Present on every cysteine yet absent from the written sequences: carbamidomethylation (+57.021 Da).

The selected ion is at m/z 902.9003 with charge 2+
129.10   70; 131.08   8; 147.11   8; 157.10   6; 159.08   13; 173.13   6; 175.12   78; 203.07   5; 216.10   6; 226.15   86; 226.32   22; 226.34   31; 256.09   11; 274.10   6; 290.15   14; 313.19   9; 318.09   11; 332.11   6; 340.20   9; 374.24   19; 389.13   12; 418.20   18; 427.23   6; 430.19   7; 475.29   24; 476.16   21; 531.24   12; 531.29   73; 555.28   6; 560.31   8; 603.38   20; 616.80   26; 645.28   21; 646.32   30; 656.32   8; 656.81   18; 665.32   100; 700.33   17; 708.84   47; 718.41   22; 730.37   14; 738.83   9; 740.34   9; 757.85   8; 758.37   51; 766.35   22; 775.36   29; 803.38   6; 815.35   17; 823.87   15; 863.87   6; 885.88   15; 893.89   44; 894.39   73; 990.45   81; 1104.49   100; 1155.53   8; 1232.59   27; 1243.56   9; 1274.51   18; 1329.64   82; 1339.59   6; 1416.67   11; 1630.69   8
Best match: GTDDSPKNSQEDLQDR
Confidence in the match: 0.99
PTMs: none; Elemental formula: C70H113N23O33; Theoretical neutral mass: 1803.7871 Da; Matched intensity: 74%; Backbone bonds with an ion: 13 of 15; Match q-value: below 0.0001; Precursor neutral mass: 1803.786 Da; Order not fixed by the main ion series: G1-T2, S9-Q10
Matched peaks: [(175.12, "y1+"), (290.15, "y2+"), (418.20, "y3+"), (531.29, "y4+"), (646.32, "y5+"), (775.36, "y6+"), (990.45, "y8+"), (1104.49, "y9+"), (1232.59, "y10+"), (616.80, "y10++"), (1329.64, "y11+"), (665.32, "y11++"), (1416.67, "y12+"), (708.84, "y12++"), (766.35, "y13++"), (823.87, "y14++"), (159.08, "b2+"), (274.10, "b3+"), (389.13, "b4+"), (476.16, "b5+"), (815.35, "b8+"), (1274.51, "b12+"), (1630.69, "b15+"), (656.32, "y11-H2O++"), (656.81, "y11-NH3++"), (700.33, "y12-NH3++"), (757.85, "y13-NH3++"), (256.09, "b3-H2O+"), (131.08, "a2+"), (893.89, "precursor-H2O++"), (894.39, "precursor-NH3++"), (203.07, "int(DS)"), (216.10, "int(SQ)"), (226.15, "int(PK)"), (313.19, "int(SPK)"), (318.09, "int(DDS)"), (332.11, "int(TDD)"), (340.20, "int(PKN)"), (427.23, "int(SPKN)"), (555.28, "int(PKNSQ)")]

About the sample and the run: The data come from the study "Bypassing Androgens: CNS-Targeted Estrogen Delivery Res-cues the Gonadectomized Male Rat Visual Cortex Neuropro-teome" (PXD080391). The analysed material came from Rattus norvegicus. The study asks how androgen deprivation by orchiectomy changes the visual cortex proteome of male Brown Norway rats. It also tests whether brain-targeted estradiol delivery from DHED prodrug eye drops reverses these changes. The discovery comparison is intact (naive) versus orchiectomized rats, n=5 each; a second set compares orchiectomized rats given DHED or vehicle eye drops for 21 days. Visual cortex homogenized in 8 M urea, reduced, alkylated, trypsin digested, C18 cleanup; nanoLC on PepMap Neo C18 with Orbitrap Exploris 480, positive mode, DDA (90 min gradient) and DIA (60 min, variable 8 m/z windows). The sample: strain: Brown Norway; material: visual cortex; treatment: orchiectomy. Digested with trypsin. Spectrometer: Orbitrap Exploris 480.